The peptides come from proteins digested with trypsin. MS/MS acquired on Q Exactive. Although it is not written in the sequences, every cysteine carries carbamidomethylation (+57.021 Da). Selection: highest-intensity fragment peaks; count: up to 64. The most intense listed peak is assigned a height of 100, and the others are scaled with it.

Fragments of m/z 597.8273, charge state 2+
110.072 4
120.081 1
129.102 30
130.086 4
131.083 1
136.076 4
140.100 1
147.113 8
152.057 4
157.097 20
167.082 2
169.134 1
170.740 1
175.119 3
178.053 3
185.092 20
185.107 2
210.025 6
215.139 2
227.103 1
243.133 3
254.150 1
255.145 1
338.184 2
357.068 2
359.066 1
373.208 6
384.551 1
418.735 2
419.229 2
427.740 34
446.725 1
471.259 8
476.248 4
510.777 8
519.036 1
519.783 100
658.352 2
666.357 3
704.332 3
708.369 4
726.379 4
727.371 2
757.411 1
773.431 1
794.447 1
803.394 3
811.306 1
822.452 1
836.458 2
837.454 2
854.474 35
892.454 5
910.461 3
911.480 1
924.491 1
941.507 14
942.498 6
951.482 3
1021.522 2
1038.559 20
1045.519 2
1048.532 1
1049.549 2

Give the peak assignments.
y1 +K = 147.113, y3 +PE = 373.208, y5 +RE = 658.352, y7 +PV = 854.474, y7²⁺ = 427.740, y8 +S = 941.507, y8²⁺ = 471.259, y9 +P = 1038.559, y9²⁺ = 519.783, b2 +GV = 157.097, b3 +P = 254.150, b8 = 822.452, y1-NH3 = 130.086, y7-H2O = 836.458, y7-NH3 = 837.454, y7-H2O²⁺ = 418.735, y7-NH3²⁺ = 419.229, y9-H2O²⁺ = 510.777, a2 = 129.102, a8 = 794.447, internal PS-H2O = 167.082, internal PS = 185.092, internal EP = 227.103, internal PSPVRE = 666.357, internal PVREPE = 708.369

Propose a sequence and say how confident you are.
GVPSPVREPEK
Assignment confidence: 0.99
Runners-up: -

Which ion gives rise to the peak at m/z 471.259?
It is y8²⁺ at m/z 471.259: the last 8 residues (SPVREPEK), charge 2+.

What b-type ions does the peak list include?
b2, b3 and b8.

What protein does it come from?
Isocitrate dehydrogenase [NADP] (icd, A0AAW9D094, Burkholderia thailandensis), residues 138 to 148.

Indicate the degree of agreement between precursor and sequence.
By calculation the m/z is 597.8275, which means an error of -0.3 ppm.